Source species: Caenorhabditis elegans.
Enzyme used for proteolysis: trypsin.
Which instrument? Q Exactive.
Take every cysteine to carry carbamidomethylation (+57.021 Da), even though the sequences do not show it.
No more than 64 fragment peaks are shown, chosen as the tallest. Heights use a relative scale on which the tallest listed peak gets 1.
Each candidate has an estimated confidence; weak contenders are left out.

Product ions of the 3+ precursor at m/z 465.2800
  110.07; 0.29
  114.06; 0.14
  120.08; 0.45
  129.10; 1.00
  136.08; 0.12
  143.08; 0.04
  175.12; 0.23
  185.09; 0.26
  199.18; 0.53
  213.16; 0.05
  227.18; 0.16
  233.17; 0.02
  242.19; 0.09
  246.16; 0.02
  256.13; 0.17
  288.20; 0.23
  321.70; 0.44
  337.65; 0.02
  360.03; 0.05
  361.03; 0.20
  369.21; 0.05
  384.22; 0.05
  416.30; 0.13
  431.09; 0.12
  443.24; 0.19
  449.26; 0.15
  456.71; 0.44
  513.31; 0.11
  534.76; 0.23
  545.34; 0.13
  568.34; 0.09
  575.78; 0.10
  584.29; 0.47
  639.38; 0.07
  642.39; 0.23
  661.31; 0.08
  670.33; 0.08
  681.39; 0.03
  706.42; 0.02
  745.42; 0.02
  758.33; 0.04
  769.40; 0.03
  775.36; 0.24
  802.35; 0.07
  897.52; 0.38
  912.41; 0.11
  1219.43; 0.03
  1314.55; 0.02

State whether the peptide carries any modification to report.
Yes. Reportable: acetylation on the N-terminus.

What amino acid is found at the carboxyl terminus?
Lysine, written K.

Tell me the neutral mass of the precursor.
It comes to 1392.818 Da, via (m/z − 1.00728) × 3.

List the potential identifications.
(ac)-AAALKPSAPEIRK - 0.90

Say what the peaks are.
129.10 -> y(1)-H2O, 321.70 -> y(5)²⁺, 897.52 -> y(8), 185.09 -> b(2), 642.39 -> y(5), 256.13 -> b(3), 449.26 -> y(8)²⁺, 114.06 -> b(1), 545.34 -> y(4), 416.30 -> y(3), 513.31 -> y(9)²⁺, 369.21 -> b(4), 384.22 -> int(KPSA), 681.39 -> b(7)